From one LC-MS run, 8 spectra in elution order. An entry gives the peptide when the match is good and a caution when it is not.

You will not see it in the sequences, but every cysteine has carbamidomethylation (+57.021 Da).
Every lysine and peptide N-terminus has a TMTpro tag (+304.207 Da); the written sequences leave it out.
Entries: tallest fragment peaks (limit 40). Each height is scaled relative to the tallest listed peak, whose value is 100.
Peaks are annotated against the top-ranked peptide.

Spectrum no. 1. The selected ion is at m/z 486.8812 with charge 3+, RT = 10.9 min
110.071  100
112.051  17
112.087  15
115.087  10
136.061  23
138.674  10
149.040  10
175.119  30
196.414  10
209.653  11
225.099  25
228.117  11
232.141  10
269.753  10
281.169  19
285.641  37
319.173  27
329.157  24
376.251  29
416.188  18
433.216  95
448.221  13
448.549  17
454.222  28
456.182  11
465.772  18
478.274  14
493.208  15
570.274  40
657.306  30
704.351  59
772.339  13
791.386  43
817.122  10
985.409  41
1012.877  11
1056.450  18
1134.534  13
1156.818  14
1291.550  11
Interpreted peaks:
imm. H 110.07
imm. R-NH3 112.09
y1 175.12
internal SH 225.10
y2 232.14
y5^2+ 285.64
y3 319.17
y6^2+ 329.16
b1 376.25
y4-NH3 416.19
y4 433.22
precursor-H3PO4^3+ 454.22
y10-H3PO4^2+ 493.21
y5 570.27
y6 657.31
b5-H3PO4 704.35
y7 772.34
b6-H3PO4 791.39
y10-H3PO4 985.41
Possible sequences:
  AGSS[Phospho]DSHNSGR | 0.70
  AGS[Phospho]SDSHNSGR | 0.30
Same sequence; the site is what is uncertain.

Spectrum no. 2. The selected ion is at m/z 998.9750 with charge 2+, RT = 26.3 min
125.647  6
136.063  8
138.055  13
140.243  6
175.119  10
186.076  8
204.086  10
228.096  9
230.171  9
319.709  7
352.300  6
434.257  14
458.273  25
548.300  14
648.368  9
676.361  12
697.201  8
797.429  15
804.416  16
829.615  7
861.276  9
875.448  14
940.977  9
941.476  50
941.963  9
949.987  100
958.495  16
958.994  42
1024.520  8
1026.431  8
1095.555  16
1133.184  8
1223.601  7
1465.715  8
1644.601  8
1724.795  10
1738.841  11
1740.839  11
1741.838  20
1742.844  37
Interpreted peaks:
y1 175.12
b1 434.26
y4 458.27
b2 548.30
a3 648.37
b3 676.36
y7 797.43
b4 804.42
b5 875.45
y9 941.48
precursor-H3PO4^2+ 949.99
b6-H3PO4 958.50
y10-H3PO4 1024.52
y11-H3PO4 1095.56
y12-H3PO4 1223.60
y14-H3PO4 1465.72
Possible sequences:
  ENQQAT[Phospho]SGPNQPSVR | 0.90
  ENQQATS[Phospho]GPNQPSVR | 0.05
Same sequence; the site is what is uncertain.

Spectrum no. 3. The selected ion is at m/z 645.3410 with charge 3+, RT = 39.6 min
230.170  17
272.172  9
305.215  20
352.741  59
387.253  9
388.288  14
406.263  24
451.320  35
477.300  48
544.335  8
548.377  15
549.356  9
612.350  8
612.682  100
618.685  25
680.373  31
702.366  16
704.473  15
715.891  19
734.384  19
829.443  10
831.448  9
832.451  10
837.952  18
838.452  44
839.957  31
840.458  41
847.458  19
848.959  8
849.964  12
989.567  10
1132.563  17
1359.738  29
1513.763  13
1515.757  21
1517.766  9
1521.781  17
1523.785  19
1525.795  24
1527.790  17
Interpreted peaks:
cleaved tag 305.22
y3^2+ 352.74
y4-H3PO4^2+ 387.25
b1 406.26
y1 451.32
b2 477.30
precursor-H3PO4^3+ 612.68
y9-H3PO4^2+ 680.37
y3 704.47
y10-H3PO4^2+ 715.89
b4 734.38
y6-H3PO4 989.57
b8-H3PO4 1132.56
y9-H3PO4 1359.74
Possible sequences:
  TAPCISES[Phospho]PRK | 0.99

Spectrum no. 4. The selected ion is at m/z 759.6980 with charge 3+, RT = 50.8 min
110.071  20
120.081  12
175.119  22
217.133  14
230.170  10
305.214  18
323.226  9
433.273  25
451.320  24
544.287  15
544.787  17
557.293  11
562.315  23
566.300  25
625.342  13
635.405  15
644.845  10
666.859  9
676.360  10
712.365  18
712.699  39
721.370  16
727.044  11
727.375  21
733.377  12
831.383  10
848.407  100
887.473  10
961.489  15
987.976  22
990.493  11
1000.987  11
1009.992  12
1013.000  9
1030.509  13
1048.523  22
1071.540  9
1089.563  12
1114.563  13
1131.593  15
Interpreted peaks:
imm. F 120.08
y1 175.12
cleaved tag 305.21
b1 433.27
b2 562.32
y10-H3PO4^2+ 566.30
b3 676.36
precursor-H3PO4^3+ 727.04
precursor-H3PO4^3+ 13C 727.38
b4 733.38
b5-NH3 831.38
b5 848.41
y8-H3PO4 887.47
b6 961.49
b7-H2O 1030.51
b7 1048.52
y10-H3PO4 1131.59
Possible sequences:
  QENGDLSPFSGTS[Phospho]LRER | 0.50
  QENGDLSPFS[Phospho]GTSLRER | 0.25
  QENGDLSPFSGT[Phospho]SLRER | 0.20
Same sequence; the site is what is uncertain.

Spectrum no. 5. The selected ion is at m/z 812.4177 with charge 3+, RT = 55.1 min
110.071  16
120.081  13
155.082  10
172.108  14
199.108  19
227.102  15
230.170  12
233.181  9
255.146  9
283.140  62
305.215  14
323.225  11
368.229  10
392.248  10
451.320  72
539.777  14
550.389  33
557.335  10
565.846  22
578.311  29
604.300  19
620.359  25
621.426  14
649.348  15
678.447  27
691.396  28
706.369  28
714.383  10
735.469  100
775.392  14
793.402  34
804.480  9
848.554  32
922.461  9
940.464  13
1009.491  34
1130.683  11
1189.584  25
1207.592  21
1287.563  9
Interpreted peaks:
imm. F 120.08
internal PG 155.08
internal PT 199.11
internal PGQ 283.14
cleaved tag 305.22
b1 392.25
y1 451.32
y2 550.39
y9-NH3^2+ 557.34
y9^2+ 565.85
b3 578.31
y3 621.43
b4 649.35
y4 678.45
b5 706.37
y5 735.47
b6-H2O 775.39
b6 793.40
y6 848.55
b7-H2O 922.46
b7 940.46
b8-H3PO4 1009.49
y9 1130.68
b10-H3PO4 1207.59
b10-H2O 1287.56
Possible sequences:
  SADAGSFS[Phospho]PTPGQIGGAVK | 0.85
  SADAGSFSPT[Phospho]PGQIGGAVK | 0.10
Same sequence; the site is what is uncertain.

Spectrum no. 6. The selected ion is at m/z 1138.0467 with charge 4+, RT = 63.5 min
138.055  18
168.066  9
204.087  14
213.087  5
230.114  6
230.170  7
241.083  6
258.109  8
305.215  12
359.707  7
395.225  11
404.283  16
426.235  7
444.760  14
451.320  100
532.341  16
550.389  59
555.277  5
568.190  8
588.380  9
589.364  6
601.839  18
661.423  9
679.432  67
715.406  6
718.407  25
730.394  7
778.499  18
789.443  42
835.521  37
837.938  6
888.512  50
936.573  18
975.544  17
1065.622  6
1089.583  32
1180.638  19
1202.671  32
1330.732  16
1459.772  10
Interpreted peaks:
internal TQ 230.11
internal QE 258.11
cleaved tag 305.22
b1 404.28
internal PTVQ 426.24
y1 451.32
b2 532.34
y2 550.39
internal PTVQE 555.28
b3 589.36
y3-H2O 661.42
y3 679.43
b4 718.41
y4 778.50
b5 789.44
y5 835.52
b6 888.51
y6 936.57
b7 975.54
y7 1065.62
b8 1089.58
y8 1180.64
b9 1202.67
b10 1330.73
b11 1459.77
Possible sequences:
  VQGEAVSNIQENTQT[Phospho]PTVQEESEEEEVDETGVEVK | 0.60
  VQGEAVSNIQENTQTPTVQEES[Phospho]EEEEVDETGVEVK | 0.20
  VQGEAVSNIQENTQTPT[Phospho]VQEESEEEEVDETGVEVK | 0.10
Same sequence; the site is what is uncertain.

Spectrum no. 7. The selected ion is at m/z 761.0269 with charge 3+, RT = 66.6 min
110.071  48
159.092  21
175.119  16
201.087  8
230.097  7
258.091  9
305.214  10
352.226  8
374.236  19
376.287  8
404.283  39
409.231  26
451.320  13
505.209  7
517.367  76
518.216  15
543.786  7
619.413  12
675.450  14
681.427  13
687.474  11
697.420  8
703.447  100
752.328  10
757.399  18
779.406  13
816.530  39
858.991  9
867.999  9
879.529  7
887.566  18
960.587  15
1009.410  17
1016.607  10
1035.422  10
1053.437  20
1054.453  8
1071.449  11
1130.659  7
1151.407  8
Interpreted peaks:
imm. H 110.07
imm. W 159.09
y1 175.12
internal AE 201.09
internal PC-CO 230.10
internal PC 258.09
cleaved tag 305.21
a1 376.29
b1 404.28
y3 409.23
b2 517.37
a3 675.45
b3 703.45
b4 816.53
b5 887.57
b6 1016.61
y9-H3PO4 1053.44
b7 1130.66
y9 1151.41
Possible sequences:
  VLWLAENPCCGTS[Phospho]PHR | 0.90
  VLWLAENPCCGT[Phospho]SPHR | 0.10
Same sequence; the site is what is uncertain.

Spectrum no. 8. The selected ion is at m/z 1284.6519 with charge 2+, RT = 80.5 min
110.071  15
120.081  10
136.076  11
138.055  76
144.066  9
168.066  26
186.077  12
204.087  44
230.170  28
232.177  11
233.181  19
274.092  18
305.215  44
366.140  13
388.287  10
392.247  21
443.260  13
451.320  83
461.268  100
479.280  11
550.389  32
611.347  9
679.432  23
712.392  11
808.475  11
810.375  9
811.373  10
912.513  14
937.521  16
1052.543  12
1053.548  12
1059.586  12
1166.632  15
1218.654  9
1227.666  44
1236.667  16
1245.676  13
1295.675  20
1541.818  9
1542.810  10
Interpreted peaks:
imm. F 120.08
cleaved tag 305.22
b1 392.25
y1 451.32
b2-H3PO4 461.27
y2 550.39
y3 679.43
y4 808.48
b5-H2O 810.38
y5 937.52
y6 1052.54
y6 13C 1053.55
Possible sequences:
  SS[Phospho]PATSLFVELDEEEVK | 0.60
  SSPAT[Phospho]SLFVELDEEEVK | 0.25
  SSPATS[Phospho]LFVELDEEEVK | 0.15
Same sequence; the site is what is uncertain.

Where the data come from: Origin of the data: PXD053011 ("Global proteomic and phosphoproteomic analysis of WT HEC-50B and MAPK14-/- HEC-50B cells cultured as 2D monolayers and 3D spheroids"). Source species: Homo sapiens. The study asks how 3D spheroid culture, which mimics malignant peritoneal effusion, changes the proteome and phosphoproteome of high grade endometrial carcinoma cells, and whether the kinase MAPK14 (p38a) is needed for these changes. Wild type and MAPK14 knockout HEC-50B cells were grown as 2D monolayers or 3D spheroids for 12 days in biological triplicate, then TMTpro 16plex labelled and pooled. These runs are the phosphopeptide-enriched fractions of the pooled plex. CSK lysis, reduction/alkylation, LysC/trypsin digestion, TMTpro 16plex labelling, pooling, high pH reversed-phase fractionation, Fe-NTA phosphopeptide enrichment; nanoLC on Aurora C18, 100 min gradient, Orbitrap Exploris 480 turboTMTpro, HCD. The protease used was trypsin. Setup: Orbitrap Exploris 480, HCD.